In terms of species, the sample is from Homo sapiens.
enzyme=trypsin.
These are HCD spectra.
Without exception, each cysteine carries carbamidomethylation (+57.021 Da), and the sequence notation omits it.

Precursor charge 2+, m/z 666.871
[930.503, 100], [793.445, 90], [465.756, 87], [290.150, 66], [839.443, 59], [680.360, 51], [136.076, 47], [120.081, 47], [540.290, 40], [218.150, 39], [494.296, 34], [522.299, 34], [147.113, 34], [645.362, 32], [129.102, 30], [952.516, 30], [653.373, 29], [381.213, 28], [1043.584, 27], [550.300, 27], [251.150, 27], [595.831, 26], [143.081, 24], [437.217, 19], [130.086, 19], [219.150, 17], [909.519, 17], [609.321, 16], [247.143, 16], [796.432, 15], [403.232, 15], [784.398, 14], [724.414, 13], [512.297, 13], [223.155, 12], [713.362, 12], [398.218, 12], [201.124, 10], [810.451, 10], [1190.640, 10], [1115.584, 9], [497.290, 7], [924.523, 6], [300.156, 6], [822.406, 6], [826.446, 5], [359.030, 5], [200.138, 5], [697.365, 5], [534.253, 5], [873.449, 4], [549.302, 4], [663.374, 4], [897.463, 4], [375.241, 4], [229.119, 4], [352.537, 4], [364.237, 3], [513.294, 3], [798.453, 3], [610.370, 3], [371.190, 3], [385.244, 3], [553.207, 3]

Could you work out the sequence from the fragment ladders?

The precursor appears at m/z 666.871 with charge 2+; its neutral mass is 1331.727 Da.

y-ion series, C-terminus onward, starting at 19.018 (water plus a proton):
y1 147.113: +128.095 = K
y2 218.150: +71.037 = A
y3 381.213: +163.063 = Y
y4 494.296: +113.083 = L/I
y5 609.321: +115.025 = D
y6 680.360: +71.039 = A
y7 793.445: +113.085 = L/I
y8 930.503: +137.058 = H
y9 1043.584: +113.081 = L/I
y10 1190.640: +147.056 = F
Remaining mass between the last y ion and MH+: 142.09 = a stretch that the mass alone does not identify

The b ions, taken from the N-terminus, build up from a proton (1.007):
b(n) 143.081: +142.074 = tentatively A + A
b(n) 290.150: +147.069 = F
b(n) 403.232: +113.082 = L/I
b(n) 540.290: +137.058 = H
b(n) 653.373: +113.083 = L/I
b(n) 724.414: +71.041 = A
b(n) 839.443: +115.029 = D
b(n) 952.516: +113.073 = L/I
b(n) 1115.584: +163.068 = Y
Going from the last b ion to the whole peptide (MH+ minus water): 199.14 = possibly A + K (order not shown)

The steps fix [142.074 Da]FLHLADLYAK, where a mass stands for residues that they leave open. Mass does not tell L from I, so L stands for either.

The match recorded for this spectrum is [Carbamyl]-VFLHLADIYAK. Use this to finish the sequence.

[Carbamyl]-V accounts for the 142.074 gap (calc. 142.074).
Its calculated mass is 1331.724 Da, and the precursor gives 1331.727.

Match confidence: 99%
Peak identities: 147.113 (y1) | 218.150 (y2) | 381.213 (y3) | 494.296 (y4) | 609.321 (y5) | 680.360 (y6) | 793.445 (y7) | 930.503 (y8) | 465.756 (y8^2) | 1043.584 (y9) | 522.299 (y9^2) | 1190.640 (y10) | 595.831 (y10^2) | 143.081 (b1) | 290.150 (b2) | 403.232 (b3) | 540.290 (b4) | 653.373 (b5) | 724.414 (b6) | 839.443 (b7) | 952.516 (b8) | 1115.584 (b9) | 129.102 (y1-18) | 130.086 (y1-17) | 200.138 (y2-18) | 201.124 (y2-17) | 513.294 (y9-18^2) | 375.241 (a3) | 512.297 (a4) | 924.523 (a8) | 223.155 (internal LH-28) | 229.119 (internal DI) | 251.150 (internal LH) | 300.156 (internal LAD) | 364.237 (internal LHL) | 398.218 (internal FLH) | 437.217 (internal HLAD) | 120.081 (imm. F) | 136.076 (imm. Y)